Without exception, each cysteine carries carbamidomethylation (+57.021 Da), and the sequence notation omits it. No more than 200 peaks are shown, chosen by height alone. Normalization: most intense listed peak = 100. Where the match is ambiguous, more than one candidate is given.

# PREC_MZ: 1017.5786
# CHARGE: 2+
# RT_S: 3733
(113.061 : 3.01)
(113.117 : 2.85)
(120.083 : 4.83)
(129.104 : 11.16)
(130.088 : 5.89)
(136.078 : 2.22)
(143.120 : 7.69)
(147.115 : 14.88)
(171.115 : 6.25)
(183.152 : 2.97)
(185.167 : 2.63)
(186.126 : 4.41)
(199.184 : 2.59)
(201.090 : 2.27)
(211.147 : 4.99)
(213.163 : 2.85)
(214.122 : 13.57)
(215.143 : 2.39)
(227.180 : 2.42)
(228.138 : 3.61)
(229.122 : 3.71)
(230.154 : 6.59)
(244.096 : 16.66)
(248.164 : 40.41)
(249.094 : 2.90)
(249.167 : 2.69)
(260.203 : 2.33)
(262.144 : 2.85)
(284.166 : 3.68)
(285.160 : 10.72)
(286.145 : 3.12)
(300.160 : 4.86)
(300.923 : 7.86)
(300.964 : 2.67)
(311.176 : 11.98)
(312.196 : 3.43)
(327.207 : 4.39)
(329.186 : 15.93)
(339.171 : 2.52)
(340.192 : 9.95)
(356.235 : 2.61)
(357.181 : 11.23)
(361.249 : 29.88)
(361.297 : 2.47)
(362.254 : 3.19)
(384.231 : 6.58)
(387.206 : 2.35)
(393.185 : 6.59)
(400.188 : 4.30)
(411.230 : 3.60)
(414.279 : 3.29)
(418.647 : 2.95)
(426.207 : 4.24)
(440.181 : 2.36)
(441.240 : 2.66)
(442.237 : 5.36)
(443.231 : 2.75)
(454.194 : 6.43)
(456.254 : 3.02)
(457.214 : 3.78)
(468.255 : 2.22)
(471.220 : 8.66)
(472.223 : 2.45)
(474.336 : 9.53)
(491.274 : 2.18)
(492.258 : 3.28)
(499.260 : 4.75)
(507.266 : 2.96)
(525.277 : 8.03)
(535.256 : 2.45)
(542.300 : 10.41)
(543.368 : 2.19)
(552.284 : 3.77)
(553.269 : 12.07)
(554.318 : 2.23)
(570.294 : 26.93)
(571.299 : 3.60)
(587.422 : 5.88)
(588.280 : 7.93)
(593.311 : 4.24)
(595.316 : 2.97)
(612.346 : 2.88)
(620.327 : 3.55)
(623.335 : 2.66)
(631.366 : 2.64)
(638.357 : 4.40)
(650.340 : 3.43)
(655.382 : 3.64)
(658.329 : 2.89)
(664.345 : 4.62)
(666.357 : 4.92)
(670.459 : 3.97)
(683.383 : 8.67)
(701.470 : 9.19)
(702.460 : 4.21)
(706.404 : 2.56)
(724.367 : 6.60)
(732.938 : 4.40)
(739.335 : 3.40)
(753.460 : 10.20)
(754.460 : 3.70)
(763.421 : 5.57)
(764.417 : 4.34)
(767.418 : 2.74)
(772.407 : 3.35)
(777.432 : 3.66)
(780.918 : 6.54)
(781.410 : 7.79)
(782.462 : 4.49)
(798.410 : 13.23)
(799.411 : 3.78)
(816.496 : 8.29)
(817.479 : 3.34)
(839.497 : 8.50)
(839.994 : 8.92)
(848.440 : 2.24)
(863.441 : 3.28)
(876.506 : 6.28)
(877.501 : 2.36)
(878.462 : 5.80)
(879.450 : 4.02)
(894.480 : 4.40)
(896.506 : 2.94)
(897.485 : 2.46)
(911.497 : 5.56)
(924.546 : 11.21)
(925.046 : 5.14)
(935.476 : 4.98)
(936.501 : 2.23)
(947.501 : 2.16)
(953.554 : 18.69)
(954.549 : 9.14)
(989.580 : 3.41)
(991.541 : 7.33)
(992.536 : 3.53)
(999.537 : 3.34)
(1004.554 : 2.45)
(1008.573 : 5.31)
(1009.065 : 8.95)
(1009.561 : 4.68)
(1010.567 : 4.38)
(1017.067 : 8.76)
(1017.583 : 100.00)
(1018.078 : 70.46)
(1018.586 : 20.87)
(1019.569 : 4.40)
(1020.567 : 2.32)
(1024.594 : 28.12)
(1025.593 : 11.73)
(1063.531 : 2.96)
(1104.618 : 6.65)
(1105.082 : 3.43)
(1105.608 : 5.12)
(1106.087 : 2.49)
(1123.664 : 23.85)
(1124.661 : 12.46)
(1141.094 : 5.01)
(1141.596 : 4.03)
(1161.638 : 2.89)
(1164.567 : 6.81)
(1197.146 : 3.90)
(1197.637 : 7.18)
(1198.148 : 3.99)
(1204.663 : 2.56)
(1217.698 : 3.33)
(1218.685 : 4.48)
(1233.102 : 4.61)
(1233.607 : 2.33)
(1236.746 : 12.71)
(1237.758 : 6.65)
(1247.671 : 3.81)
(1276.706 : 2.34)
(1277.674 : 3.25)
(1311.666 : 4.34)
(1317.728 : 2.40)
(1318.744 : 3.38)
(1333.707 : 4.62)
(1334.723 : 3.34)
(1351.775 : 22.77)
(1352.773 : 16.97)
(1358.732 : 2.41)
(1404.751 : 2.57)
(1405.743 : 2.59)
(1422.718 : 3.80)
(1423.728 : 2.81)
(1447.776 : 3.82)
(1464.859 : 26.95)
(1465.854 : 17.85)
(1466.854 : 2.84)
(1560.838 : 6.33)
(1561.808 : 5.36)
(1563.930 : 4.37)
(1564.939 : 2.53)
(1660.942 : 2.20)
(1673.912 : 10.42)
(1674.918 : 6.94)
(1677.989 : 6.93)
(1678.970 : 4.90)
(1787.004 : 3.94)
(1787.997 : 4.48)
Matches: {"ADGINVLDIVAHDNLIITK": 0.99}
Mods: none
Backbone bonds with an ion: 17 of 18
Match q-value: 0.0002
Neutral mass: 2033.143 Da
Residues the ladder does not order: A1-D2
Fragment assignments: y1-H2O = 129.104, y1-NH3 = 130.088, internal GI-CO = 143.120, y1 = 147.115, internal GI = 171.115, internal VL-CO = 185.167, internal NV-CO = 186.126, internal LI-CO = 199.184, internal VL = 213.163, internal NV = 214.122, internal IT = 215.143, internal LI = 227.180, internal IN = 228.138, internal LD = 229.122, y2-H2O = 230.154, b3 = 244.096, y2 = 248.164, y2 13C = 249.167, internal GIN = 285.160, internal DGI = 286.145, internal INV = 327.207, a4 = 329.186, b4-H2O = 339.171, b4 = 357.181, y3 = 361.249, y3 13C = 362.254, internal GINV = 384.231, internal DGIN = 400.188, internal NVLD = 442.237, b5-NH3 = 454.194, internal DNLI = 456.254, y4 = 474.336, a6 = 542.300, b6-H2O = 552.284, b6-NH3 = 553.269, b6 = 570.294, b6 13C = 571.299, y5 = 587.422, a7 = 655.382, b7-NH3 = 666.357, b7 = 683.383, y6 = 701.470, b14(2+) = 724.367, y13(2+) = 732.938, b15-NH3(2+) = 772.407, b15(2+) = 780.918, y14(2+) = 782.462, b8 = 798.410, b8 13C = 799.411, y7 = 816.496, y15(2+) = 839.497, y15(2+) 13C = 839.994, b9 = 911.497, y17(2+) = 924.546, y17(2+) 13C = 925.046, y8 = 953.554, y8 13C = 954.549, precursor-H2O(2+) = 1008.573, precursor-NH3(2+) = 1009.065, precursor-NH3(2+) 13C = 1009.561, precursor(2+) = 1017.583, precursor(2+) 13C = 1018.078, precursor(2+) 13C2 = 1018.586, y9 = 1024.594, y9 13C = 1025.593, y10 = 1123.664, y10 13C = 1124.661, y11 = 1236.746, y11 13C = 1237.758, b13 = 1333.707, y12 = 1351.775, y12 13C = 1352.773, y13 = 1464.859, y13 13C = 1465.854, y13 13C2 = 1466.854, b15 = 1560.838, y14 = 1563.930, y14 13C = 1564.939, y15-NH3 = 1660.942, b16 = 1673.912, b16 13C = 1674.918, y15 = 1677.989, b17 = 1787.004, b17 13C = 1787.997

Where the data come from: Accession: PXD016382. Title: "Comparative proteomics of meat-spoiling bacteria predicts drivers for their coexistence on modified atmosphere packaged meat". Sample details: material: bacterial cells; medium: meat simulation medium; time: exponential growth phase. Proteins were cut into peptides with trypsin. Measured on Q Exactive HF-X (HCD).